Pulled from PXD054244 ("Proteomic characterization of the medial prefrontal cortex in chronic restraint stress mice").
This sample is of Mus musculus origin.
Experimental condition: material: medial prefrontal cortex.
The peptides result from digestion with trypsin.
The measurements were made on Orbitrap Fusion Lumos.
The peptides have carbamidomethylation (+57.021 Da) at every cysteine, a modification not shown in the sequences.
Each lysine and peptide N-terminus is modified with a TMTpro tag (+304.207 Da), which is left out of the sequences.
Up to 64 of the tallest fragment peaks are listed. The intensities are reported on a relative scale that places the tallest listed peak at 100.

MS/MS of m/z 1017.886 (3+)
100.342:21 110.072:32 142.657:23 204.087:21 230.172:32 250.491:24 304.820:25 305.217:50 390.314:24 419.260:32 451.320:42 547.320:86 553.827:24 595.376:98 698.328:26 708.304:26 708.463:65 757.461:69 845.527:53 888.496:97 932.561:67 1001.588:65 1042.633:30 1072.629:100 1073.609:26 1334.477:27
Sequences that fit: {"NQPLMIAPVSTDNTYAVSHLGSK": 0.99}
Calculated monoisotopic mass: 3050.6356 Da; Cleavages seen: 11 of 22; Measured neutral mass: 3050.636 Da; Order not fixed by the main ion series: P3-L4, P8-V17, G21-S22
Peak annotations:
b7 1072.629
y3 595.376
b5 888.496
b2 547.320
b4 757.461
y6 932.561
y4 708.463
b6 1001.588
y5 845.527
whole tag 305.217
y1 451.320
imm. H 110.072
b1 419.260